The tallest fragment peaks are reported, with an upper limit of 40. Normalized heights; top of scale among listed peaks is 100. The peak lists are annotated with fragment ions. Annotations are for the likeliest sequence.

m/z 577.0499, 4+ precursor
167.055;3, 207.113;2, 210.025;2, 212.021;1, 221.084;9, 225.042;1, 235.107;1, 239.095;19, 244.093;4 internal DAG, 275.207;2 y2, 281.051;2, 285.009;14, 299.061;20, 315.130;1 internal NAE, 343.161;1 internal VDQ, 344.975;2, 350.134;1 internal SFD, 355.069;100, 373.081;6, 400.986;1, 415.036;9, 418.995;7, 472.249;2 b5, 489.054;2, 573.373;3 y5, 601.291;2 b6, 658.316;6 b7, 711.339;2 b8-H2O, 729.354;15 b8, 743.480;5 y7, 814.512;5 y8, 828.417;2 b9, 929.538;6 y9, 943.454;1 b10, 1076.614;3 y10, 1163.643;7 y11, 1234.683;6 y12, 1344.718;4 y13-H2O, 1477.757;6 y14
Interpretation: KGTNAEGAVDQASFDAGIANIKK
Estimated confidence: 99%
Close rivals: none
Modifications: none | Theoretical neutral mass: 2304.1710 Da | Error: -0.2 ppm | Bond coverage: 14 of 22

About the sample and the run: The sample comes from Flavobacterium johnsoniae. Conditions of this sample: strain: CJ1827 (streptomycin-resistant derivative of ATCC 17061); material: cell lysate; medium: Casitone Yeast Extract (CYE); extract: anti-GFP co-immunoprecipitation after DSSO cross-linking. The digest was prepared with trypsin. For these measurements the instrument was Q Exactive Plus. The software merged each recognised isotope cluster into one peak at charge 1.